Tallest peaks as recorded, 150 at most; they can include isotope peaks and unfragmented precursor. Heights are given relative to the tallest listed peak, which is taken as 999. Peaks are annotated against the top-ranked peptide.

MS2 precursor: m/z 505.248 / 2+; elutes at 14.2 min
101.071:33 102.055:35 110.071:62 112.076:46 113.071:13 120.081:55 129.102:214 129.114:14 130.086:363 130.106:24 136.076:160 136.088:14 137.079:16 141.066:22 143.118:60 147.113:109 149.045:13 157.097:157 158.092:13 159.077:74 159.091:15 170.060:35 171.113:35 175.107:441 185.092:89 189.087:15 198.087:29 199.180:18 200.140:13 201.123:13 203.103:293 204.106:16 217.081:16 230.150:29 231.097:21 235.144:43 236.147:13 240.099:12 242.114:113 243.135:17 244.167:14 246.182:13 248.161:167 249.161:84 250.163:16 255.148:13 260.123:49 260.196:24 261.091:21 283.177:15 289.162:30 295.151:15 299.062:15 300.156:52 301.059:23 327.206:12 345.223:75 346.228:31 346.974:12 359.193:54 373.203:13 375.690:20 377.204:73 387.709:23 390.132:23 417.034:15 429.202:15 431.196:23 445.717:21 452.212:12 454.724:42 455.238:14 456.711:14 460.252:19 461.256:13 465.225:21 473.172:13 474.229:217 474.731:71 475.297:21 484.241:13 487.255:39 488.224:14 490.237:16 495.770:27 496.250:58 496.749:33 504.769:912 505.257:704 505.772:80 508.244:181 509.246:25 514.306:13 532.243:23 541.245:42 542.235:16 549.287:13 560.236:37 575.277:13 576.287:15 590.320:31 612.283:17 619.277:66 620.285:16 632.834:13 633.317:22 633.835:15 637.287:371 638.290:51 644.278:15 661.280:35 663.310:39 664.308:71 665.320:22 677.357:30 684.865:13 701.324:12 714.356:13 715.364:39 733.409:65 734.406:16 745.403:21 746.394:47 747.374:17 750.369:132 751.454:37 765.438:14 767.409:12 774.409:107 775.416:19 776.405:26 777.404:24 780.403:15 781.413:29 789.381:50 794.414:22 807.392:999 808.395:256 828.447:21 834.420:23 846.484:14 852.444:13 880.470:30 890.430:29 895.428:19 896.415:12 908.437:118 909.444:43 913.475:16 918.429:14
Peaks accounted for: 147.113 (y1); 248.161 (y2); 377.204 (y3); 508.244 (y4); 637.287 (y5); 750.369 (y6); 375.690 (y6 2+); 807.392 (y7); 908.437 (y8); 454.724 (y8 2+); 203.103 (b2); 260.123 (b3); 129.102 (y1-H2O); 130.086 (y1-NH3); 230.150 (y2-H2O); 359.193 (y3-H2O); 490.237 (y4-H2O); 619.277 (y5-H2O); 789.381 (y7-H2O); 890.430 (y8-H2O); 445.717 (y8-H2O 2+); 185.092 (b2-H2O); 242.114 (b3-H2O); 484.241 (b5-H2O); 175.107 (a2); 141.066 (internal-TG-H2O); 143.118 (internal-GI-CO); 159.077 (internal-TG); 171.113 (internal-GI); 231.097 (internal-ET); 243.135 (internal-IE); 261.091 (internal-EM); 300.156 (internal-GIE); 390.132 (internal-EME); 431.196 (internal-GIEM); 102.055 (imm E); 130.106 (y1-H2O isotope); 204.106 (b2 isotope); 509.246 (y4 isotope); 620.285 (y5-H2O isotope); 638.290 (y5 isotope); 808.395 (y7 isotope); 909.444 (y8 isotope)
Suggested sequence: TTGIEMETK
Reliability: 0.99
Close rivals: none
Modifications: none; Formula: C41H72N10O17S; Calculated mass: 1008.4798 Da; Protein match: Isocitrate dehydrogenase [NADP] (Celly_0015, F0RFA8); Protein positions: 30-38

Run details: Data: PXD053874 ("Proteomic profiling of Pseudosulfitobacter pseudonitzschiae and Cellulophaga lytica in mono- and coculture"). Species in the dataset: Cellulophaga lytica and Pseudosulfitobacter pseudonitzschiae. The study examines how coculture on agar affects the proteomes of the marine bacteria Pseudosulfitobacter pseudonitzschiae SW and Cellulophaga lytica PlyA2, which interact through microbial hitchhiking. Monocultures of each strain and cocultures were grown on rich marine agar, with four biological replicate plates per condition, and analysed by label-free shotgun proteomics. Conditions of this sample: material: cells from agar colonies; medium: RMAR agar (1.2% agar). Proteolytic enzyme: trypsin. MS instrument: Orbitrap Exploris 480 | fragmentation: HCD.